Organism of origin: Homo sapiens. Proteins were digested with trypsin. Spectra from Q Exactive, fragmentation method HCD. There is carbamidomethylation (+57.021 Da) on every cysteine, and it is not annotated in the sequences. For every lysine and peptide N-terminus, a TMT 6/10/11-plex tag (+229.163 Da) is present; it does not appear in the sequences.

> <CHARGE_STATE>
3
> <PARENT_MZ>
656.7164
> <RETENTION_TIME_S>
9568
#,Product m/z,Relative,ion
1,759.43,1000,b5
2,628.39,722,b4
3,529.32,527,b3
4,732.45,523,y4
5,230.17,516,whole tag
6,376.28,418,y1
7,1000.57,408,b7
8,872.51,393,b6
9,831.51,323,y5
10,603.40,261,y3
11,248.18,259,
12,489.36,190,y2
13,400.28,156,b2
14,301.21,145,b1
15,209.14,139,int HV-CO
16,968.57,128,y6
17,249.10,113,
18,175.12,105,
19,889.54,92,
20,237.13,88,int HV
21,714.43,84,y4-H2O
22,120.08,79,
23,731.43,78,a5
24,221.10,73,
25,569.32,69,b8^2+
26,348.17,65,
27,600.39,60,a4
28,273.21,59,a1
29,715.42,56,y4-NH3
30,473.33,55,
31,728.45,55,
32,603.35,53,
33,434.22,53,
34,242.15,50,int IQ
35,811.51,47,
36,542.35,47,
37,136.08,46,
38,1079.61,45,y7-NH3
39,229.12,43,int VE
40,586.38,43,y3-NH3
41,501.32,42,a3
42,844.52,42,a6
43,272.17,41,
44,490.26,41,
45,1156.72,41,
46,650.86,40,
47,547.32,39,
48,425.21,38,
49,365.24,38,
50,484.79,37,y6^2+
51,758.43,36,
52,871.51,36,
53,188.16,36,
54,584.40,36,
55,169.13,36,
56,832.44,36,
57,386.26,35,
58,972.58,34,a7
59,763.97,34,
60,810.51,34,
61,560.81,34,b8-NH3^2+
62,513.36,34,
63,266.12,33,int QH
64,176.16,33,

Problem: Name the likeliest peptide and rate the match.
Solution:
- AVEVMIQHVENLK, 0.99

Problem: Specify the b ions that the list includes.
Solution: b1, b2, b3, b4, b5, b6, b7 and b8.

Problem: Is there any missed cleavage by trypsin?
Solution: Zero.